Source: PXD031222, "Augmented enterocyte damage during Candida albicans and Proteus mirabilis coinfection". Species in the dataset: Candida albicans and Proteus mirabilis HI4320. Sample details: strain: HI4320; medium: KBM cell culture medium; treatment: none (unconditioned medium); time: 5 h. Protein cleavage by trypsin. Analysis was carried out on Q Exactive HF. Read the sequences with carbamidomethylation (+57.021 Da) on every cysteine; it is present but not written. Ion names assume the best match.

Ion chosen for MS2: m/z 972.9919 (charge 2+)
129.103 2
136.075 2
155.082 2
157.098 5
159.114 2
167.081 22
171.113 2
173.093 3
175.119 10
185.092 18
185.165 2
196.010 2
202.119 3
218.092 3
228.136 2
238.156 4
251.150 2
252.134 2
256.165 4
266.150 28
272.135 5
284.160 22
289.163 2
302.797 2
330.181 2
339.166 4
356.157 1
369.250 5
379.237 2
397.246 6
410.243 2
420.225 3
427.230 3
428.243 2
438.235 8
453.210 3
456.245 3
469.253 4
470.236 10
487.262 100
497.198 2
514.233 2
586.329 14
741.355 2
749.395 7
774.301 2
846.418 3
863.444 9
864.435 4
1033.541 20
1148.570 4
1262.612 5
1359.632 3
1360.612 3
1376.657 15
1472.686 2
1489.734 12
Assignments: imm. Y = 136.08; b2-H2O = 155.08; int PS-CO = 157.10; int PS-H2O = 167.08; int GL = 171.11; b2 = 173.09; y1 = 175.12; int PS = 185.09; int IN = 228.14; b3-H2O = 252.13; int PSV-H2O = 266.15; y2-NH3 = 272.14; int PSV = 284.16; y2 = 289.16; b4-H2O = 339.17; int PSVI = 397.25; b5-H2O = 438.24; b5 = 456.25; y4-H2O = 469.25; y4-NH3 = 470.24; y4 = 487.26; y5 = 586.33; y6 = 749.40; y7-NH3 = 846.42; y7 = 863.44; y9 = 1033.54; y10 = 1148.57; y11 = 1262.61; y12 = 1376.66; y13 = 1489.73
Leading candidate: ATPSVINNDGLNYVPTNR (99%)
Mods: none
Calculated mass: 1943.9701 Da
Precursor mass error: -0.4 ppm
Matched intensity: 84%
Bonds covered: 12 of 17
Protein: Carbon starvation protein (cstA, B4EU80)
Location: 70-87
Neutral mass: 1943.969 Da
Order not fixed by the main ion series: A1-T2, P3-V5, G10-L11, P15-T16